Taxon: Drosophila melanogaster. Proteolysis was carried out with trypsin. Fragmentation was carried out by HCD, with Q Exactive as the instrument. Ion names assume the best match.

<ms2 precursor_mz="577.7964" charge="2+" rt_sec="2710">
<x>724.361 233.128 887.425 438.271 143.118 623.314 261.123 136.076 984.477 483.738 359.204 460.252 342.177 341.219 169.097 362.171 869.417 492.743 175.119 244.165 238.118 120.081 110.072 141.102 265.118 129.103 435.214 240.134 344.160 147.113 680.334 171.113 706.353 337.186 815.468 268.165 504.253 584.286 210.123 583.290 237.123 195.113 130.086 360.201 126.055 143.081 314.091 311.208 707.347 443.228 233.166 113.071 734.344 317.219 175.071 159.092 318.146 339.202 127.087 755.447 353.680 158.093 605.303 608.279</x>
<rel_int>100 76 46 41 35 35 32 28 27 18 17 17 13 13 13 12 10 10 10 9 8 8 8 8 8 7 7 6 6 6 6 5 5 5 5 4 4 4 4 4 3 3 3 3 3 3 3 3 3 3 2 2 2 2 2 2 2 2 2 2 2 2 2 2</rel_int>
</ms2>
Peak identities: 136.076 = Imm-Y, 143.118 = a2, 158.093 = y1-NH3, 171.113 = b2, 175.119 = y1, 233.128 = int(PY-CO), 237.123 = int(YT-CO), 261.123 = int(PY), 265.118 = int(YT), 268.165 = b3, 342.177 = y3-NH3, 344.160 = int(PYT-H2O), 353.680 = y6-H2O 2+, 359.204 = y3, 362.171 = int(PYT), 435.214 = y7-H2O 2+, 443.228 = y4-NH3, 460.252 = y4, 483.738 = y8-H2O 2+, 492.743 = y8 2+, 605.303 = y5-H2O, 623.314 = y5, 706.353 = y6-H2O, 724.361 = y6, 869.417 = y7-H2O, 887.425 = y7, 984.477 = y8
Peptide candidates:
1. GIPYTYTPSR, very strong, 99%
Bonds covered: 7 of 9 | Source protein: H/ACA ribonucleoprotein complex subunit 2 (NHP2, Q9V3U2) | Position in protein: 109-118 | Organism: Drosophila melanogaster | Observed mass: 1153.578 Da